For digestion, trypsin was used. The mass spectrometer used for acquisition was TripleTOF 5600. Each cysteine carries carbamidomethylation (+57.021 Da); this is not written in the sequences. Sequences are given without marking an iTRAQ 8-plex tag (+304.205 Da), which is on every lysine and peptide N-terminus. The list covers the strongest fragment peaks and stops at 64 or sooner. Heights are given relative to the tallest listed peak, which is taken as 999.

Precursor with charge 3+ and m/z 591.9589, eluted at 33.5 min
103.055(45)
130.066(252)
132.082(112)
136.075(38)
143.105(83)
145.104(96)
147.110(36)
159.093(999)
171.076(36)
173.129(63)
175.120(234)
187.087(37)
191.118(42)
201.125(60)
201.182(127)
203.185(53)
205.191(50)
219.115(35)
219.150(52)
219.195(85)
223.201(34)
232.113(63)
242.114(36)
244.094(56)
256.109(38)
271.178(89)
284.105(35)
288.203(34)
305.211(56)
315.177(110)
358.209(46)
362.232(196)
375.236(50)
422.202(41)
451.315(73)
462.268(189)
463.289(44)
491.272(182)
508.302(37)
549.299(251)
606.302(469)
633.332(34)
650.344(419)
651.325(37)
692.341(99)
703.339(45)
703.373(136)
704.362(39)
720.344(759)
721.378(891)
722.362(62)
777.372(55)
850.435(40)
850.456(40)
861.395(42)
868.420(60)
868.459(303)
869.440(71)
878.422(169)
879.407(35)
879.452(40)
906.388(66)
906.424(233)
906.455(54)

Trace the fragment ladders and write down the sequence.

The 3+ precursor ion, m/z 591.9589, has neutral mass 1772.855 Da.

y series, read from the C-terminus, starting from water plus a proton (19.018):
y1 175.120: +156.102 = R
y2 288.203: +113.083 = L/I
y3 375.236: +87.033 = S
y4 462.268: +87.032 = S
y5 549.299: +87.031 = S
y6 650.344: +101.045 = T
y7 721.378: +71.034 = A
y8 868.459: +147.081 = F
Gap between the last y ion and the whole peptide (MH+): 905.40 = a gap that this step does not resolve

The b ladder begins at 1.007 (a proton) and is read from the N-terminus:
b1 362.232: +361.225 = G with the terminal +304.21
b2 491.272: +129.040 = E
b3 606.302: +115.030 = D
b4 720.344: +114.042 = N
b5 906.424: +186.080 = W

The matching peptide is GEDNWFATSSSLR; 1772.864 Da is its calculated mass. Telling L from I takes more than these masses.

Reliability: high, 99%
Annotated peaks: 175.12 y1 | 288.20 y2 | 375.24 y3 | 462.27 y4 | 549.30 y5 | 650.34 y6 | 721.38 y7 | 868.46 y8 | 362.23 b1 | 491.27 b2 | 606.30 b3 | 720.34 b4 | 906.42 b5 | 271.18 y2-NH3 | 358.21 y3-NH3 | 633.33 y6-NH3 | 703.37 y7-H2O | 704.36 y7-NH3 | 850.44 y8-H2O | 463.29 a2 | 173.13 int(SL-CO) | 191.12 int(FA-CO) | 201.13 int(SL) | 219.12 int(FA) | 159.09 W immonium | 305.21 whole tag